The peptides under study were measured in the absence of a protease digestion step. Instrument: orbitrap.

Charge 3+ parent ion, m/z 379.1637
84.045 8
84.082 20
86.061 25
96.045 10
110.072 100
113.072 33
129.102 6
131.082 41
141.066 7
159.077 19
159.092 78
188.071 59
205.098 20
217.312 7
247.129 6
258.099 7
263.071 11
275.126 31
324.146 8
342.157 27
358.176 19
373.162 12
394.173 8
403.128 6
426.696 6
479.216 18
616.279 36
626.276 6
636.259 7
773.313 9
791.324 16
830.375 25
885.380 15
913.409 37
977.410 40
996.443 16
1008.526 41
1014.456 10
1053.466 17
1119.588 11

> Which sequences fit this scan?
1. GTM(+15.99)DVHHHW 99%

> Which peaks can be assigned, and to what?
imm(H) (110.072); a2 (131.082); b2-H2O (141.066); b2 (159.077); imm(W) (159.092); y1 (205.098); int HH-CO (247.129); int M(+15.99)D (263.071); int HH (275.126); y2-H2O (324.146); y2 (342.157); y5^2 (358.176); prec-H2O^3 (373.162); b4-H2O (403.128); y3 (479.216); y4 (616.279); y6 (830.375); y7-CH4SO (913.409); y7 (977.410); y8-CH4SO (1014.456)